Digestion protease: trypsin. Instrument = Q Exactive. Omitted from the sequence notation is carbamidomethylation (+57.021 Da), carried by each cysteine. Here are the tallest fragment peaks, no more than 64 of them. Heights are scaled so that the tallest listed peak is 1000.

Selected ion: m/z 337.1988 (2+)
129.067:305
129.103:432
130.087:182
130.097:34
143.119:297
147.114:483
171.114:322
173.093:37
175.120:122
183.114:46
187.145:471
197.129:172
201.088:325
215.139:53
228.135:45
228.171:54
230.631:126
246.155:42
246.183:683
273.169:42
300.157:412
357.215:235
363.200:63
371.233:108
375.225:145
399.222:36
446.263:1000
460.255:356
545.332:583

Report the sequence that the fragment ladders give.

With m/z 337.1988 and charge 2+, the precursor has a neutral mass of 672.383 Da.

The y-ion series, read from the C-terminus, with a start of 19.018 (water plus a proton):
y1 147.114: +128.096 = K
y2 246.183: +99.069 = V
y3 375.225: +129.042 = E
y4 446.263: +71.038 = A
y5 545.332: +99.069 = V
Step from the last y ion to MH+: 128.06 = a gap (could be Q, or A + G, in either order)

Start at 1.007 (a proton) and follow the b series from the N-terminus:
b(n) 129.067: +128.060 = a gap (could be Q, or A + G, in either order)
b(n) 228.135: +99.068 = V

From these steps alone: [gap 128.060]VAEVK.

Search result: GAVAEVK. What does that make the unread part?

- GA: calculated 128.059, observed 128.060
The peptide's calculated mass is 672.381 Da.

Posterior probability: 0.99
Matched peaks:
ion	m/z
b2	129.07
y1-H2O	129.10
y1-NH3	130.09
AV-CO internal	143.12
y1	147.11
AV internal	171.11
AE-CO internal	173.09
AE internal	201.09
b3	228.14
y2-H2O	228.17
y2	246.18
y5++	273.17
VAE internal	300.16
y3-H2O	357.22
y3	375.23
y4	446.26
y5	545.33